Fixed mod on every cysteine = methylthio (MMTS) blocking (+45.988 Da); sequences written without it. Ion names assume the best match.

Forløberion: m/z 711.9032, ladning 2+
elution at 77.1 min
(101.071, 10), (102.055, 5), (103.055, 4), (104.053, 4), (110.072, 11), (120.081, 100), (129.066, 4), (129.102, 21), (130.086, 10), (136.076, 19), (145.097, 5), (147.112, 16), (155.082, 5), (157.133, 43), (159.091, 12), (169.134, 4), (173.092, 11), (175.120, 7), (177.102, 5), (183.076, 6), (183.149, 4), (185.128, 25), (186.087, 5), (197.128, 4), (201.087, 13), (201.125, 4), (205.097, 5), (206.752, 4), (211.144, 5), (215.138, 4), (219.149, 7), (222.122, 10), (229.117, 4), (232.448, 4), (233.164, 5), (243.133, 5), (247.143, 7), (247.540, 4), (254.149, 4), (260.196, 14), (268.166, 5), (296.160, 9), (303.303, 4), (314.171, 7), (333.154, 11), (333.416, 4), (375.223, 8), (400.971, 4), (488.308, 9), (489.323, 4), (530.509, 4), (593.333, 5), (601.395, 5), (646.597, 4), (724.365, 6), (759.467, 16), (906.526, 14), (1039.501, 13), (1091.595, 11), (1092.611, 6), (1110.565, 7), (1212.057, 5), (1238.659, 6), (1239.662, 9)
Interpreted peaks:
m/z 101.071: imm(Q)
m/z 120.081: imm(F)
m/z 129.102: y1-H2O+
m/z 130.086: y1-NH3+
m/z 147.112: y1+
m/z 157.133: a2+
m/z 177.102: internal FG-CO
m/z 185.128: b2+
m/z 186.087: internal GQ
m/z 197.128: internal TI-H2O
m/z 205.097: internal FG
m/z 215.138: internal TI
m/z 229.117: internal LD
m/z 260.196: y2+
m/z 333.154: internal FGQ
m/z 375.223: y3+
m/z 488.308: y4+
m/z 601.395: y5+
m/z 759.467: y7+
m/z 906.526: y8+
m/z 1091.595: y10+
m/z 1238.659: y11+
Putative IDs: {"ALFGQFGTILDLK": "99%"}
PTMs: none
Explained intensity: 56%
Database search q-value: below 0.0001
Taxon: Diaphorina citri
Observed mass: 1421.792 Da
Stretches of unproven order: A1-L2, G4-Q5, G7-T8

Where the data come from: Sample organism: Diaphorina citri. Digested with trypsin. The data come from Q Exactive.